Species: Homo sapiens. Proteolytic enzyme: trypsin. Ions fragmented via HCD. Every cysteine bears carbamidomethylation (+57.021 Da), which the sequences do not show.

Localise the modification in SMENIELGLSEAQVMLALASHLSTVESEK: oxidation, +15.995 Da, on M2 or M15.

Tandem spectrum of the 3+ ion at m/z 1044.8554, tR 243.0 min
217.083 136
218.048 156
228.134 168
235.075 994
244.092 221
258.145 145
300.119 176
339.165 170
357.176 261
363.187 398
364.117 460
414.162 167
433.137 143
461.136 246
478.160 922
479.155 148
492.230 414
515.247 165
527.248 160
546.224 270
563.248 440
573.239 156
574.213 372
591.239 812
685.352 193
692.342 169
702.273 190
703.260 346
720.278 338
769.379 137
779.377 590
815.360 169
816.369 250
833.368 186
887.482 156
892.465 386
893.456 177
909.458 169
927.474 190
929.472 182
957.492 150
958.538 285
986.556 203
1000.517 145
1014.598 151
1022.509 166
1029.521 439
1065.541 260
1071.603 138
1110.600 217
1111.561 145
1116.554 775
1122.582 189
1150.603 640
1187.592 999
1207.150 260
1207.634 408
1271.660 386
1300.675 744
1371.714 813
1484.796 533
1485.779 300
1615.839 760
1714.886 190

With the modification at M2, the peptide reads SM(+15.99)ENIELGLSEAQVMLALASHLSTVESEK. The observation of b2 at 235.075, b4 at 478.160 and b5 at 591.239 is consistent with M2 and inconsistent with M15.

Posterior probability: 0.99
Fragment annotation:
ion	m/z
internal SE	217.083
internal NI	228.134
b2	235.075
internal EN	244.092
y2-H2O	258.145
b3-CH4SO	300.119
internal ENI-H2O	339.165
internal ENI	357.176
y3	363.187
b3	364.117
b4-CH4SO	414.162
b4-NH3	461.136
b4	478.160
y4	492.230
b5-CH4SO	527.248
a5	563.248
b5-H2O	573.239
b5-NH3	574.213
b5	591.239
y6	692.342
b6-H2O	702.273
b6-NH3	703.260
y7	779.377
b7-H2O	815.360
b7	833.368
y8	892.465
y9	1029.521
y20²⁺	1065.541
y10	1116.554
y22²⁺	1150.603
y11	1187.592
y23²⁺	1207.150
y24²⁺	1271.660
y12	1300.675
y13	1371.714
y14	1484.796
y15	1615.839
y16	1714.886